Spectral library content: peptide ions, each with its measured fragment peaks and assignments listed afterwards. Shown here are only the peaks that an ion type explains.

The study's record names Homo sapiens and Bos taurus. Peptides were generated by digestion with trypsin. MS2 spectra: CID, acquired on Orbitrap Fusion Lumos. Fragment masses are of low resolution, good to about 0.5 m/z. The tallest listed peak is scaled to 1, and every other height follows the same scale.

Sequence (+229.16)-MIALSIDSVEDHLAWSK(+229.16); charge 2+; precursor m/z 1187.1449
m/z: 361.30; height: 0.09; ann: b1
m/z: 463.44; height: 0.18; ann: y2
m/z: 474.42; height: 0.20; ann: b2
m/z: 545.48; height: 0.36; ann: b3
m/z: 649.52; height: 0.28; ann: y3
m/z: 650.50; height: 0.09; ann: y3 iso1
m/z: 658.58; height: 0.31; ann: b4
m/z: 659.53; height: 0.11; ann: b4 iso1
m/z: 720.43; height: 0.19; ann: y4
m/z: 727.59; height: 0.15; ann: b5-18
m/z: 745.55; height: 0.21; ann: b5
m/z: 746.59; height: 0.09; ann: b5 iso1
m/z: 833.62; height: 0.19; ann: y5
m/z: 840.68; height: 0.21; ann: b6-18
m/z: 841.67; height: 0.10; ann: b6-18 iso1
m/z: 858.68; height: 0.10; ann: b6 or y13(2+)
m/z: 970.71; height: 0.94; ann: y6
m/z: 971.67; height: 0.50; ann: y6 iso1
m/z: 973.66; height: 1.00; ann: b7
m/z: 974.65; height: 0.51; ann: b7 iso1
m/z: 1060.70; height: 0.15; ann: b8
m/z: 1085.70; height: 0.23; ann: y7
m/z: 1086.66; height: 0.14; ann: y7 iso1
m/z: 1141.77; height: 0.22; ann: b9-18
m/z: 1142.70; height: 0.15; ann: b9-18 iso1
m/z: 1214.68; height: 0.25; ann: y8
m/z: 1215.72; height: 0.18; ann: y8 iso1
m/z: 1288.72; height: 0.20; ann: b10
m/z: 1289.75; height: 0.16; ann: b10 iso1
m/z: 1400.83; height: 0.66; ann: y10
m/z: 1401.78; height: 0.60; ann: y10 iso1
m/z: 1403.80; height: 0.60; ann: b11
m/z: 1404.75; height: 0.48; ann: b11 iso1
m/z: 1515.77; height: 0.26; ann: y11
m/z: 1516.76; height: 0.27; ann: y11 iso1
m/z: 1540.76; height: 0.13; ann: b12
m/z: 1541.75; height: 0.12; ann: b12 iso1
m/z: 1628.83; height: 0.10; ann: y12
m/z: 1629.84; height: 0.12; ann: y12 iso1
m/z: 1653.87; height: 0.12; ann: b13
m/z: 1654.85; height: 0.15; ann: b13 iso1
m/z: 1715.87; height: 0.18; ann: y13
m/z: 1716.81; height: 0.24; ann: y13 iso1
Assignment confidence: 99%

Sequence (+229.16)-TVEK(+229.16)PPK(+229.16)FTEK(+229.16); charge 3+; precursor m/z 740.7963
m/z: 376.30; height: 0.18; ann: y1
m/z: 554.88; height: 0.28; ann: y8(3+)
m/z: 559.39; height: 0.23; ann: b3
m/z: 604.71; height: 0.14; ann: y6(2+)
m/z: 653.03; height: 1.00; ann: y7(2+)
m/z: 753.48; height: 0.17; ann: y4
m/z: 831.68; height: 0.47; ann: y8(2+)
m/z: 858.75; height: 0.20; ann: b9(2+)
m/z: 896.30; height: 0.18; ann: y9(2+)
m/z: 916.60; height: 0.38; ann: b4
m/z: 917.59; height: 0.24; ann: b4 iso1
m/z: 923.25; height: 0.31; ann: b10(2+)
m/z: 945.76; height: 0.31; ann: y10(2+)
m/z: 1304.80; height: 0.21; ann: y7
m/z: 1305.75; height: 0.16; ann: y7 iso1
Assignment confidence: 99%

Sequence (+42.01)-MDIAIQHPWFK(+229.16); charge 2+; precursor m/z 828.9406
m/z: 374.29; height: 0.07; ann: a3
m/z: 376.39; height: 0.09; ann: y1
m/z: 402.30; height: 0.27; ann: b3
m/z: 403.30; height: 0.06; ann: b3 iso1
m/z: 472.38; height: 0.03; ann: y5(2+)
m/z: 473.35; height: 0.48; ann: b4
m/z: 474.34; height: 0.11; ann: b4 iso1
m/z: 523.51; height: 0.11; ann: y2
m/z: 524.48; height: 0.03; ann: y2 iso1
m/z: 586.41; height: 0.16; ann: b5
m/z: 587.38; height: 0.05; ann: b5 iso1
m/z: 592.90; height: 0.03; ann: y7(2+)
m/z: 684.97; height: 0.19; ann: y9(2+)
m/z: 709.53; height: 0.14; ann: y3
m/z: 710.58; height: 0.06; ann: y3 iso1
m/z: 742.57; height: 0.04; ann: y10(2+)
m/z: 806.58; height: 1.00; ann: y4
m/z: 807.53; height: 0.52; ann: y4 iso1
m/z: 851.45; height: 0.23; ann: b7
m/z: 852.47; height: 0.09; ann: b7 iso1
m/z: 943.55; height: 0.29; ann: y5
m/z: 944.54; height: 0.16; ann: y5 iso1
m/z: 1071.57; height: 0.14; ann: y6
m/z: 1072.54; height: 0.07; ann: y6 iso1
Assignment confidence: 99%

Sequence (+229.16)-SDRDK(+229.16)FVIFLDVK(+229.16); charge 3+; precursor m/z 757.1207
m/z: 376.34; height: 0.13; ann: y1
m/z: 432.27; height: 0.08; ann: b2
m/z: 475.36; height: 0.52; ann: y2
m/z: 476.34; height: 0.09; ann: y2 iso1
m/z: 573.43; height: 0.19; ann: y3-17
m/z: 574.35; height: 0.08; ann: y3-17 iso1
m/z: 590.42; height: 0.29; ann: y3
m/z: 613.60; height: 0.32; ann: y11(3+)
m/z: 653.96; height: 0.31; ann: b7(2+)
m/z: 703.41; height: 0.33; ann: y4 or b4
m/z: 710.65; height: 0.36; ann: b8(2+)
m/z: 751.23; height: 0.09; ann: precursor-18(3+)
m/z: 784.08; height: 0.78; ann: y9(2+) or b9(2+)
m/z: 840.67; height: 0.38; ann: b10(2+)
m/z: 850.56; height: 0.17; ann: y5
m/z: 851.49; height: 0.09; ann: y5 iso1
m/z: 889.22; height: 0.18; ann: b11-18(2+)
m/z: 898.17; height: 1.00; ann: b11(2+)
m/z: 919.67; height: 0.17; ann: y11(2+)
m/z: 947.53; height: 0.11; ann: b12(2+)
m/z: 963.59; height: 0.11; ann: y6
Assignment confidence: 99%

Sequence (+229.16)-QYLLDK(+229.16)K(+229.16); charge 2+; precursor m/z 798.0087
m/z: 330.30; height: 0.04; ann: a1
m/z: 358.25; height: 0.10; ann: b1
m/z: 376.27; height: 0.04; ann: y1
m/z: 493.33; height: 0.04; ann: a2
m/z: 521.29; height: 0.10; ann: b2
m/z: 522.24; height: 0.03; ann: b2 iso1
m/z: 606.42; height: 0.02; ann: a3
m/z: 619.50; height: 0.09; ann: y6(2+)
m/z: 634.42; height: 0.16; ann: b3
m/z: 635.46; height: 0.03; ann: b3 iso1
m/z: 733.56; height: 1.00; ann: y2
m/z: 734.55; height: 0.22; ann: y2 iso1
m/z: 747.47; height: 0.10; ann: b4
m/z: 748.50; height: 0.04; ann: b4 iso1
m/z: 848.57; height: 0.15; ann: y3
m/z: 849.57; height: 0.04; ann: y3 iso1
m/z: 862.51; height: 0.85; ann: b5
m/z: 863.48; height: 0.25; ann: b5 iso1
m/z: 961.68; height: 0.13; ann: y4
m/z: 962.67; height: 0.05; ann: y4 iso1
m/z: 1074.75; height: 0.10; ann: y5
m/z: 1075.72; height: 0.04; ann: y5 iso1
m/z: 1219.70; height: 0.05; ann: b6
m/z: 1237.77; height: 0.19; ann: y6
m/z: 1238.78; height: 0.06; ann: y6 iso1
Assignment confidence: 99%